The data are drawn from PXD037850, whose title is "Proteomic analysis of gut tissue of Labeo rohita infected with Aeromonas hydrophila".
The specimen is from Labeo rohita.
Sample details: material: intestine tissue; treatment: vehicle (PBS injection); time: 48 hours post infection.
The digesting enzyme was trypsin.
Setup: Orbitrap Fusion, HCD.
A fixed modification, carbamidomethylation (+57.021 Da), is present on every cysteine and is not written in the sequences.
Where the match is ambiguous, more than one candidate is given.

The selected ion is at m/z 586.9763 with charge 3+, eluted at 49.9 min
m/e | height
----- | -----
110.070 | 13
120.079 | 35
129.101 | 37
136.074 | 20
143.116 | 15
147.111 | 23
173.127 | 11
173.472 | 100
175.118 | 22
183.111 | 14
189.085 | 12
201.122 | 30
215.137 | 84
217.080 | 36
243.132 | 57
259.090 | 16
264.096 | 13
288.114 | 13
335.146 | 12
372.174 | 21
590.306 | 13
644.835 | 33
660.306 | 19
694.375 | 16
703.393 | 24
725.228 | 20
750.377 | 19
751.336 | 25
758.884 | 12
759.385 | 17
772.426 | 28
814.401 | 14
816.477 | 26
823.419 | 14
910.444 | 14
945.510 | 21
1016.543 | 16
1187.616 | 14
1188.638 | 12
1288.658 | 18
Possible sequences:
  LEEVTGNAELLEEGKK [near certain, 99%]
Elemental formula: C75H127N19O29; Theoretical neutral mass: 1757.9047 Da; Cleavages seen: 11 of 15; Protein match: Myosin-11-like isoform X1 (ROHU_015601, A0A498NNZ3); Protein positions: 1256-1271; Species: Labeo rohita; Observed mass: 1757.907 Da
Peak assignments:
147.111 y1 +K
590.306 y5
703.393 y6 +L
816.477 y7 +L
945.510 y8 +E
1016.543 y9 +A
1187.616 y11 +GN
1288.658 y12 +T
644.835 y12^2+
694.375 y13^2+ +V
758.884 y14^2+ +E
823.419 y15^2+ +E
243.132 b2 +LE
372.174 b3 +E
814.401 b8
129.101 y1-H2O
750.377 y14-NH3^2+
215.137 a2
173.127 internal VT-CO
183.111 internal VT-H2O
201.122 internal VT
259.090 internal EE
759.385 y14^2+ iso1